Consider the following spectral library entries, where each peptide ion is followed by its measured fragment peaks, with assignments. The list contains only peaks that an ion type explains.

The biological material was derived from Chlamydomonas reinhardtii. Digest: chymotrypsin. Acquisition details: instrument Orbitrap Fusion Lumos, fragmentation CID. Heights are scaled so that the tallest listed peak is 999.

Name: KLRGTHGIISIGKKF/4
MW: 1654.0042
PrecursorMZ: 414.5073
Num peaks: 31
120.081 87 imm. F
166.086 60 y1
240.152 105 y4++
294.181 122 y2
296.694 144 y5++
314.219 61 int. GKK
338.698 152 b6-NH3++
340.210 191 y6++
347.211 190 b6++
355.218 117 b10+++
367.206 264 b7-NH3++
375.722 57 b7++
396.752 152 y7++
422.276 52 y3
423.751 441 b8-NH3++
432.264 550 b8++
471.948 43 y13+++
479.298 999 y4
481.805 510 y9++
488.806 475 b9++
497.316 284 b14+++
509.643 586 y14+++
523.317 431 b10-H2O++
523.811 595 b10-NH3++
532.322 675 b10++
550.335 46 y10++
588.864 44 b11++
592.382 212 y5
672.909 46 b13-NH3++
679.414 330 y6
792.500 41 y7
Certainty: 99%